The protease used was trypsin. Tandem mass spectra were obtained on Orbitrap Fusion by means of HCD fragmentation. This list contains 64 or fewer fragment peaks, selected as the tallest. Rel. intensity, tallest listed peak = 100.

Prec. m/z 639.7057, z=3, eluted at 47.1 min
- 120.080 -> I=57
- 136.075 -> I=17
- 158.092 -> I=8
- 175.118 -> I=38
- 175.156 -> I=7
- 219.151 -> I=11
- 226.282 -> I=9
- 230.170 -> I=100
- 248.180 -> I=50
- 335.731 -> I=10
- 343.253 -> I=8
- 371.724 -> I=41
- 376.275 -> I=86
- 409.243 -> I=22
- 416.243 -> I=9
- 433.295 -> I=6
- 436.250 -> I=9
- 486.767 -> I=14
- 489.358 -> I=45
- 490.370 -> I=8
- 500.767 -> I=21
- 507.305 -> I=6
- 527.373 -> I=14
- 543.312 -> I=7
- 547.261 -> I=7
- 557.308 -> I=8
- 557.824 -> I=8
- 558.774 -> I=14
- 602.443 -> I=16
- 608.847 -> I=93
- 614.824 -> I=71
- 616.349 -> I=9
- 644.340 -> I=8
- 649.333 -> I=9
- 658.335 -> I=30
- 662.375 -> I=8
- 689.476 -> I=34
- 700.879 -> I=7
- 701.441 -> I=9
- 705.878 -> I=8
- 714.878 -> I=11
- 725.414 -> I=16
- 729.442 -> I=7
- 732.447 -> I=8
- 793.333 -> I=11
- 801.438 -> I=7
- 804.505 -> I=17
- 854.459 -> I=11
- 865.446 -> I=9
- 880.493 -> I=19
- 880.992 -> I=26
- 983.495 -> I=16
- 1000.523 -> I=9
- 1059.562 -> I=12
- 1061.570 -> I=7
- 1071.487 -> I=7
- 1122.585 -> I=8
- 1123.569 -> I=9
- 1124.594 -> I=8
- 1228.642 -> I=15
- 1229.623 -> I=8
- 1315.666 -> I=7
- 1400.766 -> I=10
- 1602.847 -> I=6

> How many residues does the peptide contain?
13 residues long.

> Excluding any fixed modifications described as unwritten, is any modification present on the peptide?
Yes. Present: a TMT 6/10/11-plex tag on the N-terminus and a TMT 6/10/11-plex tag on K13.

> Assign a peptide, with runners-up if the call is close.
[TMT6plex]-AIRGDEELDSLIK[TMT6plex]
ID confidence: 99%

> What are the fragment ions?
230.170  cleaved tag
371.724  b5++
376.275  y1
489.358  y2
500.767  b7++
557.308  b8++
602.443  y3
614.824  b9++
649.333  b10-H2O++
658.335  b10++
689.476  y4
705.878  b11-H2O++
714.878  b11++
725.414  b5-NH3
804.505  y5
854.459  b6-NH3
983.495  b7-NH3
1000.523  b7
1228.642  b9
1315.666  b10

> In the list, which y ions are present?
y1, y2, y3, y4 and y5.

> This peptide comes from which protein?
Histone H2A.Z (H2AZ1, P0C0S5), residues 90 to 102 (other genes whose proteins hold it: 1).

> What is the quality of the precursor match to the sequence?
Since the calculated m/z is 639.7068, the error works out to -1.6 ppm.

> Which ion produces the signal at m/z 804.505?
At m/z 804.505: y5, corresponding to the last 5 residues (DSLIK), charge 1+.